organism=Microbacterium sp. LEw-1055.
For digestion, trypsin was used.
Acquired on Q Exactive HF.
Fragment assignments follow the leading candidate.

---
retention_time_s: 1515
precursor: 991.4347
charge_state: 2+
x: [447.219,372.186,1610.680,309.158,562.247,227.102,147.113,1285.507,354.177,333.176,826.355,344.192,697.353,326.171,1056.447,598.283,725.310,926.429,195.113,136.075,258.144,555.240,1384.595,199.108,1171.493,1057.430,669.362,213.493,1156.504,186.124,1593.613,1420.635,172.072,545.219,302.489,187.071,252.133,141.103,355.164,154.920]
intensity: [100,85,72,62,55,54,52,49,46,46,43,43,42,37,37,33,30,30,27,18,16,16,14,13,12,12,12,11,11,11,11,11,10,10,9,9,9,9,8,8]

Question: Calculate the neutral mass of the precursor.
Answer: M = (m/z − 1.00728) × 2 = 1980.855 Da.

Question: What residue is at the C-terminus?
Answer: K = lysine.

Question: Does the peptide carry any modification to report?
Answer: None.

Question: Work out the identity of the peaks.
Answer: y1 (147.113) | y3 (333.176) | y4 (447.219) | y5 (562.247) | y6 (725.310) | y7 (826.355) | y9 (1056.447) | y11 (1285.507) | y12 (1384.595) | y14 (1610.680) | b2 (186.124) | b4 (372.186) | b6 (598.283) | b7 (697.353) | b9 (926.429) | b11 (1156.504) | b13 (1420.635) | y2-H2O (258.144) | y5-NH3 (545.219) | b4-H2O (354.177) | b4-NH3 (355.164) | a4 (344.192) | int. NG (172.072) | int. GE (187.071) | int. EP-CO (199.108) | int. EP (227.102) | int. PEV (326.171) | int. PEVND (555.240) | imm Y (136.075)

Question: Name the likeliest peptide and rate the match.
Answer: {"KGGEPEVNDTETYDNGEK": 0.99}

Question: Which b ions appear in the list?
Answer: b2, b4, b6, b7, b9, b11 and b13.

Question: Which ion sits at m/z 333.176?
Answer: Ion y3 is the peak at m/z 333.176: the last 3 residues (GEK), charge 1+.